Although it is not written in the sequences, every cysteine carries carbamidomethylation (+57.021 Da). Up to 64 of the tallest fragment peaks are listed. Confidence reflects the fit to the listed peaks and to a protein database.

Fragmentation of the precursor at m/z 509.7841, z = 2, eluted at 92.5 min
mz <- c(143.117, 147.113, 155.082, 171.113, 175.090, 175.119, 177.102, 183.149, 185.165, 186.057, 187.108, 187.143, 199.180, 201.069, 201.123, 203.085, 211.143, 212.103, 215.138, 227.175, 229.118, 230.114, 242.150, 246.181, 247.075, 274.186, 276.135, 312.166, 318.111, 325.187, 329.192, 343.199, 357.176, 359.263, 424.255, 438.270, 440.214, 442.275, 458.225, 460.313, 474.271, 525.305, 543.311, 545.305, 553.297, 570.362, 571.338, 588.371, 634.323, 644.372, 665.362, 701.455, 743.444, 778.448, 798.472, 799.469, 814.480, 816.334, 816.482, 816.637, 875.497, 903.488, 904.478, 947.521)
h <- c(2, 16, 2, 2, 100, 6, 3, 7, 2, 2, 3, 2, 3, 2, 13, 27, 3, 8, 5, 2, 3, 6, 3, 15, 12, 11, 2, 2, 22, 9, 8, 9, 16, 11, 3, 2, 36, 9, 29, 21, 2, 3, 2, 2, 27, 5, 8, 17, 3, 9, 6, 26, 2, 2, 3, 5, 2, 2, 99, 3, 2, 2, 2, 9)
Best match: AMDLQTIVK
Estimated confidence: almost certain
Other candidates: -
Precursor mass error: +0.8 ppm | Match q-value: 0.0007 | Protein: UDP-N-acetylmuramoyl-tripeptide--D-alanyl-D-alanine ligase (murF, A0A1Z3N5B3) | Location: 3-11 | Species: Bdellovibrio bacteriovorus | Residues the ladder does not order: none
Peak identities: 175.090 = a(2), 816.482 = y(7), 458.225 = int(DLQT), 203.085 = b(2), 701.455 = y(6), 318.111 = b(3), 460.313 = y(4), 588.371 = y(5), 147.113 = y(1), 357.176 = int(DLQ), 246.181 = y(2), 201.123 = int(DL-CO), 247.075 = int(MD), 359.263 = y(3), 325.187 = int(LQT-H2O), 947.521 = y(8), 343.199 = int(LQT), 212.103 = int(QT-H2O), 230.114 = int(QT), 570.362 = y(5)-H2O, 215.138 = int(TI), 242.150 = int(LQ), 229.118 = int(DL), 798.472 = y(7)-H2O, 187.143 = int(TI-CO)

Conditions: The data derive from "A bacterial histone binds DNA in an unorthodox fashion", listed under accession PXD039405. The sample: organism: Bdellovibrio bacteriovorus; material: cells; extract: whole cell extract; method: Q Exactive, HCD, 120 min gradient. Cleaved with trypsin. The technique used to fragment the peptides was HCD.